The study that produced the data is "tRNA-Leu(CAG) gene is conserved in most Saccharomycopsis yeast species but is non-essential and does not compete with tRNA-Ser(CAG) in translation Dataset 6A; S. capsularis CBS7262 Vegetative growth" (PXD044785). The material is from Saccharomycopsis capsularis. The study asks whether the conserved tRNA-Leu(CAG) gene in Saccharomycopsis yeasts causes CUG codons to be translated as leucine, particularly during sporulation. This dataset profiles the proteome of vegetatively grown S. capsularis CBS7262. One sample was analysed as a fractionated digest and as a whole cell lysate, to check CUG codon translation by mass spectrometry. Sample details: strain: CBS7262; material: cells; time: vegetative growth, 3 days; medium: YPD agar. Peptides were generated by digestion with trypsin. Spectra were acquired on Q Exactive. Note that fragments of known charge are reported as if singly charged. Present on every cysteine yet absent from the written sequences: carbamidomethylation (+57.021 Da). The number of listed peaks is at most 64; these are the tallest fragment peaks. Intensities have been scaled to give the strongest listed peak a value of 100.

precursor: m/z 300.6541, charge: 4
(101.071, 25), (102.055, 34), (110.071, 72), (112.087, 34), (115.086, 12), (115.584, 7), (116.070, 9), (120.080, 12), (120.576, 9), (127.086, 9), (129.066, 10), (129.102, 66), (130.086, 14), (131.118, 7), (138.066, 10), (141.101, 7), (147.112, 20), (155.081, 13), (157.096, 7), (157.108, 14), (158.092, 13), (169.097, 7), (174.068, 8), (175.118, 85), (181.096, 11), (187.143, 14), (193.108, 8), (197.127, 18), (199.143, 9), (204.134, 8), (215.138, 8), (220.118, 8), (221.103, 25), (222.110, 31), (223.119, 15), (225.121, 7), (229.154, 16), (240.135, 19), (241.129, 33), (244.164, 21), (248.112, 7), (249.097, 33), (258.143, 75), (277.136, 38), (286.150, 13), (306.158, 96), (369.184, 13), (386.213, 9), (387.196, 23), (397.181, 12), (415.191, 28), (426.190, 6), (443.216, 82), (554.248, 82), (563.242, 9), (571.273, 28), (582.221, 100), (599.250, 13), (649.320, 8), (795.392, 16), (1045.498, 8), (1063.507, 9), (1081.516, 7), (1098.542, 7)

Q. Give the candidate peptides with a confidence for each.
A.
  TREEIQHMR [firm]

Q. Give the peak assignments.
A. 175.12 [y1], 306.16 [y2], 443.22 [y3], 222.11 [y3^2+], 571.27 [y4], 1098.54 [y8], 387.20 [b3], 157.11 [y1-H2O], 158.09 [y1-NH3], 426.19 [y3-NH3], 554.25 [y4-NH3], 795.39 [y6-H2O], 1081.52 [y8-NH3], 241.13 [b2-NH3], 120.58 [b2-H2O^2+], 369.18 [b3-H2O], 286.15 [RE internal], 397.18 [REE-H2O internal], 415.19 [REE internal], 101.07 [imm. Q], 102.06 [imm. E], 110.07 [imm. H], 112.09 [imm. R-NH3]

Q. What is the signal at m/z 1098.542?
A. m/z 1098.542, ion y8, the last 8 residues (REEIQHMR), charge 1+.